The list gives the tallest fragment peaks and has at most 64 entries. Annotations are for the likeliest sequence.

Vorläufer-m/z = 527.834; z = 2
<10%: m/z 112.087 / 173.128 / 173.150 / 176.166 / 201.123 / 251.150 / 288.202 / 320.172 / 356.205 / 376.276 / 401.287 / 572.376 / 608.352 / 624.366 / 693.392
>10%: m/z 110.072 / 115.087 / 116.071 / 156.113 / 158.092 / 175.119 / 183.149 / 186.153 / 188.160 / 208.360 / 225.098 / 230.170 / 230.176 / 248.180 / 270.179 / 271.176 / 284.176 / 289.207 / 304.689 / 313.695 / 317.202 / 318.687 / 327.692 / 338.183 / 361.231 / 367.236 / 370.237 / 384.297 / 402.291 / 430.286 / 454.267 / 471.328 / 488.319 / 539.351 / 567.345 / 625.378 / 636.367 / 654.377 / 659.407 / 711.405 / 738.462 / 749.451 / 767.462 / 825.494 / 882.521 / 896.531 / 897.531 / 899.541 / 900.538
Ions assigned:
| m/z | ion |
|---|---|
| 175.119 | y1 +R |
| 288.202 | y2 +I |
| 401.287 | y3 +I |
| 488.319 | y4 +S |
| 625.378 | y5 +H |
| 738.462 | y6 +L |
| 317.202 | b1 +[TMT6plex]-S |
| 430.286 | b2 +L |
| 567.345 | b3 +H |
| 654.377 | b4 +S |
| 327.692 | b4++ |
| 767.462 | b5 +I |
| 158.092 | y1-NH3 |
| 271.176 | y2-NH3 |
| 608.352 | y5-NH3 |
| 636.367 | b4-H2O |
| 318.687 | b4-H2O++ |
| 749.451 | b5-H2O |
| 289.207 | a1 |
| 402.291 | a2 |
| 539.351 | a3 |
| 173.128 | int. SI-CO |
| 201.123 | int. SI |
| 225.098 | int. HS |
| 251.150 | int. LH |
| 320.172 | int. LHS-H2O |
| 338.183 | int. LHS |
| 110.072 | H immonium |
| 112.087 | R-NH3 immonium |
| 230.170 | intact tag |
Call: [TMT6plex]-SLHSIIR - 99%
PTMs: a TMT 6/10/11-plex tag on the N-terminus
Formula: C44[13C]4H84N13[15N]O12
Monoisotopic mass: 1053.6498 Da
Backbone bonds with an ion: 6 of 6
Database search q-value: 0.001
Taxon: Homo sapiens
Order taken from the database: none

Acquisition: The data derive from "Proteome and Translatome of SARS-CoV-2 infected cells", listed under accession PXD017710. The specimen is from Homo sapiens. Conditions of this sample: run type: fraction series; material: cells; fraction: 8. Protease: trypsin. These are HCD spectra acquired on Q Exactive HF.